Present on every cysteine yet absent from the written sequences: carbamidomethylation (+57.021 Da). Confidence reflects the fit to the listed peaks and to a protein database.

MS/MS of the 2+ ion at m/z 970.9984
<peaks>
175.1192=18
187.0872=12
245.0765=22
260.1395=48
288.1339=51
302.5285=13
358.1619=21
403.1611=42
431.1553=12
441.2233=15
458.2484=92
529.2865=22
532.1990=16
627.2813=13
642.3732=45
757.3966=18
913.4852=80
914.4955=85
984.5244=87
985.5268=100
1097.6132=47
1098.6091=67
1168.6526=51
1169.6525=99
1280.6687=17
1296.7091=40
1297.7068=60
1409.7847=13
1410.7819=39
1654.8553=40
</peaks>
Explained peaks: y1 at 175.12 | int DE at 245.08 | a2 at 260.14 | b2 at 288.13 | int DEL at 358.16 | b3 at 403.16 | int WDE at 431.16 | y3-NH3 at 441.22 | y3 at 458.25 | y4 at 529.29 | b4 at 532.20 | b5-H2O at 627.28 | y5 at 642.37 | y6 at 757.40 | y8 at 913.49 | y8 isotope at 914.50 | y9 at 984.52 | y9 isotope at 985.53 | y10 at 1097.61 | y11 at 1168.65 | y12 at 1296.71 | y12 isotope at 1297.71 | y13 at 1409.78
Candidates:
1. TWDELQALAGVDLAPWR (prob. 0.99)
Chemical formula: C89H133N23O26 | Monoisotopic mass: 1939.9792 Da | Intensity explained: 78% | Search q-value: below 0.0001

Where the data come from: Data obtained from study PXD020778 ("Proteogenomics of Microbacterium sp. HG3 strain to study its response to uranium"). The sample derives from Microbacterium sp. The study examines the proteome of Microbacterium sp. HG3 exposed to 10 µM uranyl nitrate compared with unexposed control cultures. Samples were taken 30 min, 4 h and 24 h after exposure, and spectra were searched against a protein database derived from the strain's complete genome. The sample: strain: HG3. Cleaved with trypsin. Source instrument: Q Exactive HF.